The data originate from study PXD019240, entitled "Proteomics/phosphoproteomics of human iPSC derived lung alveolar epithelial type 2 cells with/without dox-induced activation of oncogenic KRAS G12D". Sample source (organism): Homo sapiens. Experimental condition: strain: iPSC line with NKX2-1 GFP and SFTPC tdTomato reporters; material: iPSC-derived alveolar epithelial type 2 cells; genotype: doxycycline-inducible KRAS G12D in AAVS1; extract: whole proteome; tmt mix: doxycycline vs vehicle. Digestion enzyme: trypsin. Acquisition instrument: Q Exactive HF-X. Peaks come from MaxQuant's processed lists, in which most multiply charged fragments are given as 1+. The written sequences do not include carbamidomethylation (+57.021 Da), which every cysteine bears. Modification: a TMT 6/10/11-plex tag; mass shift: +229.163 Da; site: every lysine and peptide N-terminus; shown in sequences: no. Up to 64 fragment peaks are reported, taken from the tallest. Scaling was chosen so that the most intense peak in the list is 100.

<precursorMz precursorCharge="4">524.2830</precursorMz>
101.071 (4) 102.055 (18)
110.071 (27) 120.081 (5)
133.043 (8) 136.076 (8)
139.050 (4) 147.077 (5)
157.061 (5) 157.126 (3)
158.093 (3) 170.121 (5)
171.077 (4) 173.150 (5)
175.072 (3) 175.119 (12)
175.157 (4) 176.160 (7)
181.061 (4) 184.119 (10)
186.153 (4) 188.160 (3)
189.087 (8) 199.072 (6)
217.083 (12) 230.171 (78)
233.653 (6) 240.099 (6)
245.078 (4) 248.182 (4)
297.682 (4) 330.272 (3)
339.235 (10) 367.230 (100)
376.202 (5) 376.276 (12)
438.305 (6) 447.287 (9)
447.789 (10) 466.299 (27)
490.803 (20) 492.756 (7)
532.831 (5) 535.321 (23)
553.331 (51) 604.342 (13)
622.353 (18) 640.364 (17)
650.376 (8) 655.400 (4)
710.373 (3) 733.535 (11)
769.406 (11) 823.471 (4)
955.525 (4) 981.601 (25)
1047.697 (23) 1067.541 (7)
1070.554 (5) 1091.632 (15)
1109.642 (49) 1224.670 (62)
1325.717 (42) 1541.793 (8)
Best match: HVSSETDESCKK (confident, 99%)
Chemical formula: C79[13C]12H151N20[15N]3O30S | Monoisotopic mass: 2093.1032 Da | Cleavages seen: 11 of 11 | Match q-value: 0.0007 | Species: Homo sapiens
Peak assignments: 102.055 immonium E | 110.071 immonium H | 133.043 immonium C(cam) | 147.077 internal SS-CO | 157.061 internal SS-H2O | 175.072 internal SS | 184.119 b1++ | 189.087 internal SE-CO | 199.072 internal SE-H2O | 217.083 internal SE | 230.171 whole tag | 233.653 b2++ | 245.078 internal DE | 339.235 a1+ | 367.230 b1+ | 376.202 b5-H2O++ | 376.276 y1+ | 438.305 a2+ | 447.287 y3++ | 447.789 y3++ isotope | 466.299 b2+ | 490.803 y4++ | 535.321 b3-H2O+ | 553.331 b3+ | 622.353 b4-H2O+ | 640.364 b4+ | 733.535 y2+ | 769.406 b5+ | 1091.632 y5-H2O+ | 1109.642 y5+ | 1224.670 y6+ | 1325.717 y7+ | 1541.793 y9+